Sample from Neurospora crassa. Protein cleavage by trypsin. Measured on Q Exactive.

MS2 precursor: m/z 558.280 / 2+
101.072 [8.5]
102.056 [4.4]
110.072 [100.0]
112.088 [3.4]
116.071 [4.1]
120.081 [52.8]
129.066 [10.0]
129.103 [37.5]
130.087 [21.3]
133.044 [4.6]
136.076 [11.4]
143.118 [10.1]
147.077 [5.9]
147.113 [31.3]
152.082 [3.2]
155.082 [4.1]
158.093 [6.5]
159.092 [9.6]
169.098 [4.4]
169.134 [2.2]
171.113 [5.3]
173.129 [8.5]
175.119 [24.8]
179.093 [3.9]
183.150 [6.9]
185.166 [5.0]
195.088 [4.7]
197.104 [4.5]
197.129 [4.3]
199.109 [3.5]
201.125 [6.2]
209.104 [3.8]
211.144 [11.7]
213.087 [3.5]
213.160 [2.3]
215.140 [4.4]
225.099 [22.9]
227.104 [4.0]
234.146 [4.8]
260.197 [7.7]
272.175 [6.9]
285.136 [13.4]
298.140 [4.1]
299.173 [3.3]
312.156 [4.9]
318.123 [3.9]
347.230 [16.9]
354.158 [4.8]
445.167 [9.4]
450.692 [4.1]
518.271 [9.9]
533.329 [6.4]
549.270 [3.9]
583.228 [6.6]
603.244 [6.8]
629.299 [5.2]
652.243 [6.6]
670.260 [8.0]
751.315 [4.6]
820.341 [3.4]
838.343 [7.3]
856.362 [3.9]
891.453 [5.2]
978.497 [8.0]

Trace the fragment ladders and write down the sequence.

With a charge of 2+, the precursor at m/z 558.280 amounts to 1114.545 Da as a neutral molecule.

From the C-terminus, the y series, with water plus one proton (19.018) as its origin:
y1 147.113: +128.095 = K
y2 260.197: +113.084 = L/I
y3 347.230: +87.033 = S
y? 533.329: +186.099 = a gap that fits W, or S + V (order open)
y? 891.453: +358.124 = a gap, not read here
y? 978.497: +87.044 = S
Delta mass, final y ion to intact peptide (MH+): 137.06 = H

b ladder, read from the N-terminal end, beginning with a proton (1.007):
b2 225.099: +224.092 = a gap that fits H + S (order open)
b? 583.228: +358.129 = a gap, not read here
b? 670.260: +87.032 = S
b? 856.362: +186.102 = a gap that fits S + V (order open)
From the last b ion up to MH+ less water: 241.18 = a gap that fits K + L/I (order open)

b 670.260 plus y 347.230 differs from the neutral mass plus two protons by 99.07 = V

Putting the steps together: HS[358.129 Da]SVSLK. This is not a full sequence. Read L as L or I.

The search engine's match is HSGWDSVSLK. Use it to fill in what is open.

GWD weighs 358.128, for the gap of 358.129.
The peptide's calculated mass is 1114.541 Da.

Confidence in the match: 99%
Peak identities:
imm(H): 110.07
y1-H2O: 129.10
y1-NH3: 130.09
y1: 147.11
imm(W): 159.09
int(SL-CO): 173.13
a2: 197.10
int(SL): 201.13
b2: 225.10
y2: 260.20
y3: 347.23
y5: 533.33
parent-H2O++: 549.27
b5: 583.23
b6-H2O: 652.24
b6: 670.26
b7-H2O: 751.32
b8-H2O: 838.34
b8: 856.36
y8: 891.45
y9: 978.50